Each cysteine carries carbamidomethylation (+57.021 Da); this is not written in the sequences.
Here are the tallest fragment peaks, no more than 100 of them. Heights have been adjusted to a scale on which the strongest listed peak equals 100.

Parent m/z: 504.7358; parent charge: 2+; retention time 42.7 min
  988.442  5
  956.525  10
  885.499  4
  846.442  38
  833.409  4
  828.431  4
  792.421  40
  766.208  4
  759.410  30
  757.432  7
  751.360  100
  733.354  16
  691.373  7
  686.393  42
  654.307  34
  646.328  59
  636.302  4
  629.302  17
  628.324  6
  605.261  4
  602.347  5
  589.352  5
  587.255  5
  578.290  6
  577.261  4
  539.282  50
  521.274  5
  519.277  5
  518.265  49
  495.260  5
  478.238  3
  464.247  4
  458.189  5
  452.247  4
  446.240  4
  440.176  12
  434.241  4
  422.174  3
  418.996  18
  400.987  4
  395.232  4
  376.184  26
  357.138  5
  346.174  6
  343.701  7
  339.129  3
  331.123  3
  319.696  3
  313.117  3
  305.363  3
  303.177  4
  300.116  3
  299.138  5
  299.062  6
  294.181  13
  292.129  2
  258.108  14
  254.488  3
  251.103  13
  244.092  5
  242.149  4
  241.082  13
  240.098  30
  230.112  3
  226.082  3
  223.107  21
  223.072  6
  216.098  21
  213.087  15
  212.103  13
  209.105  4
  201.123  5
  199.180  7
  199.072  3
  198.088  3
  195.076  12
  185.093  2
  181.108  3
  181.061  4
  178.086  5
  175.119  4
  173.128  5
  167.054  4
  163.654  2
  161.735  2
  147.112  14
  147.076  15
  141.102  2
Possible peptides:
#1 EQPDSGTFK [0.99]
Mods: none; Formula: C43H65N11O17; Monoisotopic mass: 1007.4560 Da; Precursor error: +1.0 ppm; Matched intensity: 35%; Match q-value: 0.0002
Peak labels: y7 751.360 | y5 539.282 | y6 654.307 | b2-H2O 240.098 | y7(2+) 376.184 | y7-H2O 733.354 | b2 258.108 | y1 147.112 | y2 294.181 | b2-NH3 241.082 | int PDSGT 458.189 | y5-H2O 521.274 | int PDSG 357.138 | y4 452.247 | y6-H2O 636.302 | y3 395.232 | y4-H2O 434.241 | int PDS 300.116 | a2 230.112

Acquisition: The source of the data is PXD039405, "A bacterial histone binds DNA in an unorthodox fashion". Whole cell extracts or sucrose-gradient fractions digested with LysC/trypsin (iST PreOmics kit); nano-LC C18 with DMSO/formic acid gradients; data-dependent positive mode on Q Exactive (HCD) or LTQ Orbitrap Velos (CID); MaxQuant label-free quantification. Experimental condition: organism: Bdellovibrio bacteriovorus; material: cells; extract: whole cell extract; method: Q Exactive, HCD, 120 min gradient. The digesting enzyme was trypsin. Fragmentation = HCD.